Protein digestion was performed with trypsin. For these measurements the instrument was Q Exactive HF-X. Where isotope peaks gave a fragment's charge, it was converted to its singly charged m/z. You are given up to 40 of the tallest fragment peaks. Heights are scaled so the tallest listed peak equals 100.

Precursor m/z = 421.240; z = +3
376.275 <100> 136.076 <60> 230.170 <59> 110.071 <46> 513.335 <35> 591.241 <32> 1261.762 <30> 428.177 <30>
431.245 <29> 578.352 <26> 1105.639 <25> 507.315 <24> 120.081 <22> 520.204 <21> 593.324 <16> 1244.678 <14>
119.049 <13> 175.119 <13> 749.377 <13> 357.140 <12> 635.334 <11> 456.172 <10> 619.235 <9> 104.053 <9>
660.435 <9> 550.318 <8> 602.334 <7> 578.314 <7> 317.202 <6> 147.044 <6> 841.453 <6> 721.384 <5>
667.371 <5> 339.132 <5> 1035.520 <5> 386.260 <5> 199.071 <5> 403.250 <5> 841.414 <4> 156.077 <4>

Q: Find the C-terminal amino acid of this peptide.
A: Lysine (K)

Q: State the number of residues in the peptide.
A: It contains 7 residues.

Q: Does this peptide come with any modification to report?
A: Yes. To be listed: a TMT 6/10/11-plex tag on the N-terminus and a TMT 6/10/11-plex tag on K7.

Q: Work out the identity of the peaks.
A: 376.275 -> y1 +K[TMT6plex] | 513.335 -> y2 +H | 317.202 -> b1 +[TMT6plex]-S | 431.245 -> b2 +N | 578.314 -> b3 +F | 635.334 -> b4 +G | 749.377 -> b5 +N | 667.371 -> y4-NH3 | 403.250 -> a2 | 550.318 -> a3 | 721.384 -> a5 | 110.071 -> immonium H | 120.081 -> immonium F | 230.170 -> whole tag

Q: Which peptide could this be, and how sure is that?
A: [TMT6plex]-SNFGNHK[TMT6plex]
Match probability: 99%
Close rivals: n/a